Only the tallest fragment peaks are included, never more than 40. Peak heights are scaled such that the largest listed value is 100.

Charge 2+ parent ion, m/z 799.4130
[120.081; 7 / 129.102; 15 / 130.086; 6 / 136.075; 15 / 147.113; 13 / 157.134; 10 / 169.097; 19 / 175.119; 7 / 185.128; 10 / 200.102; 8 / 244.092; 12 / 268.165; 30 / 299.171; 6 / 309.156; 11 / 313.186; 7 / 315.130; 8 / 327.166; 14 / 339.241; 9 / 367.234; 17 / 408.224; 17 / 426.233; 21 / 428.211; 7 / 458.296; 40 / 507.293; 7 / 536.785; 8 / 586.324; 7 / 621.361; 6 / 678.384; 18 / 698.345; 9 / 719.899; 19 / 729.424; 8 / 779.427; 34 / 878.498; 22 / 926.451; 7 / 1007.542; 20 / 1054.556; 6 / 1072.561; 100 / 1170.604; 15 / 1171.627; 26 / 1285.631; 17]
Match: LAQDYEVTGYPTLK (firm, 99%)
Intensity explained: 43%
Bond coverage: 10 of 13
Observed mass: 1596.811 Da
Order not fixed by the main ion series: L1-A2, P11-L13
Identified fragments:
| m/z | ion |
|---|---|
| 458.296 | y(4) |
| 779.427 | y(7) |
| 878.498 | y(8) |
| 1007.542 | y(9) |
| 678.384 | y(6) |
| 1285.631 | y(11) |
| 136.075 | imm Y |
| 129.102 | y(1)-18 |
| 1170.604 | y(10) |
| 147.113 | y(1) |
| 185.128 | b(2) |
| 157.134 | a(2) |
| 698.345 | y(12)-18^2+ |
| 315.130 | internal AQD |
| 428.211 | b(4) |
| 313.186 | b(3) |
| 130.086 | y(1)-17 |
| 621.361 | y(5) |

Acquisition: Proteolysis: trypsin. Fragmentation was carried out by HCD.